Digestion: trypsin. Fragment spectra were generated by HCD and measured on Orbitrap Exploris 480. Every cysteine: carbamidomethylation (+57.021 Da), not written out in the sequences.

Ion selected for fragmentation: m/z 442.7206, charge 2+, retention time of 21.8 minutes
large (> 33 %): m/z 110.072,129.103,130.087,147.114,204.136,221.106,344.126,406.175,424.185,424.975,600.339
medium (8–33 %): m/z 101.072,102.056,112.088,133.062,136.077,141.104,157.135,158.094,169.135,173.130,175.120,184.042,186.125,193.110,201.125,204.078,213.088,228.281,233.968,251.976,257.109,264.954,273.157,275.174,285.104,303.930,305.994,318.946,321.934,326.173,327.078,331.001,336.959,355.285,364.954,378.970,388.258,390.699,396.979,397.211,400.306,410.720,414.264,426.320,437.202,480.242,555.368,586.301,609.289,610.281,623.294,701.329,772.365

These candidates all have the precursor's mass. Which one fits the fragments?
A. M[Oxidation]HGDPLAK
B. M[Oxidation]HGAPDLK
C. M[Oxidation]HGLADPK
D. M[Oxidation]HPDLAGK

M[Oxidation]HPDLAGK, listed as D. b and y ions matched: 3 for A, 3 for B, 3 for C and 6 for D.

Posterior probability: 0.99
Labelled peaks:
110.07,imm H
129.10,y1-H2O
130.09,y1-NH3
147.11,y1
186.13,y2-H2O
204.14,y2
221.11,b2-CH4SO
257.11,a2
275.17,y3
285.10,b2
326.17,internal PDL
388.26,y4
397.21,internal PDLA
410.72,precursor-CH4SO++
600.34,y6